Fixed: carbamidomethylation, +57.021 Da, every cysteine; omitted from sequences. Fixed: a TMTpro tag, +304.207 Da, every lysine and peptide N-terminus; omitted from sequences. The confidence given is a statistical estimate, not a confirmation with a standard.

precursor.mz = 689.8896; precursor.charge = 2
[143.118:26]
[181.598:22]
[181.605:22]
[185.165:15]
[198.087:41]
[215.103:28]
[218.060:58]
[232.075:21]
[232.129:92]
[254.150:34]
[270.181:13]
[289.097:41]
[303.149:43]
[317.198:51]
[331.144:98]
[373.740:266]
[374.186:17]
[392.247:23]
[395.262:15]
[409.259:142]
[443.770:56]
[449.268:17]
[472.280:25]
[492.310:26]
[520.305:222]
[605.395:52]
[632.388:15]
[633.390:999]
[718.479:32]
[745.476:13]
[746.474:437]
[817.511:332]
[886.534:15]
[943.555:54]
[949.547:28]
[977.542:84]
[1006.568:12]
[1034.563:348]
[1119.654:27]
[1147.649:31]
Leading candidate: SGALLACGIVN 99%
Mods: only the fixed ones | Monoisotopic mass: 1377.7611 Da | Mass error: +2.6 ppm | Intensity explained: 78% | Backbone bonds with an ion: 9 of 10 | Neutral mass: 1377.765 Da | Peptide ends: one end was not made by the enzyme | Order taken from the database: V10-N11
Peak assignments:
215.103 → y2-NH3
218.060 → int. CG
232.075 → int. AC
232.129 → y2
270.181 → int. GIV
289.097 → int. ACG
331.144 → int. CGI
392.247 → b1
449.268 → b2
492.310 → a3
520.305 → b3
605.395 → a4
633.390 → b4
718.479 → a5
746.474 → b5
817.511 → b6
949.547 → a7
977.542 → b7
1006.568 → a8
1034.563 → b8
1119.654 → a9
1147.649 → b9

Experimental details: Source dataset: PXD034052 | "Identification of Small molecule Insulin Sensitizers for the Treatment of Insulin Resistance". Sampled organism(s): Mus musculus. Conditions of this sample: multiplex: pooled TMTpro-16plex channels of mixed experimental conditions. Peptides were produced with trypsin as the protease. Acquisition: HCD on Orbitrap Eclipse.